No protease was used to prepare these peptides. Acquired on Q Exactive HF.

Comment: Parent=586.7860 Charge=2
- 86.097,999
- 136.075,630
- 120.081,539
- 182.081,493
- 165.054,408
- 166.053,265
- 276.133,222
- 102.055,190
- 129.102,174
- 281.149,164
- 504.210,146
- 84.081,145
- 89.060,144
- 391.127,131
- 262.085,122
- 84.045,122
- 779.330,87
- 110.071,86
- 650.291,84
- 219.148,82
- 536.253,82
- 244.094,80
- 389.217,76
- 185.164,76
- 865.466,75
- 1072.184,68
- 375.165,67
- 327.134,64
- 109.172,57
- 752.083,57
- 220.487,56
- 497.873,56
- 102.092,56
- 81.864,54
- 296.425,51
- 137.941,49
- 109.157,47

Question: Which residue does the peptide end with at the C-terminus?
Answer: Tyrosine [Y].

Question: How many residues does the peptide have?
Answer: The peptide has 9 residues.

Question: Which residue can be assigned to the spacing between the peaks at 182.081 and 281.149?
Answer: gap=99.068; residue=valine (V); residue mass=99.068

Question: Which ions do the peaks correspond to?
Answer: imm L/I = 86.097 | imm Y = 136.075 | imm F = 120.081 | y1 = 182.081 | b2 = 276.133 | imm E = 102.055 | y2 = 281.149 | internal IM[Oxidation]NE = 504.210 | internal M[Oxidation]NE = 391.127 | internal M[Oxidation]N = 262.085 | imm E-H2O = 84.045 | b6 = 779.330 | b5 = 650.291 | b4 = 536.253 | internal NE = 244.094 | b3 = 389.217 | internal IM[Oxidation]N = 375.165

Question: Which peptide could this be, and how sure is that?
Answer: FQIM[Oxidation]NEIVY (prob. 99%)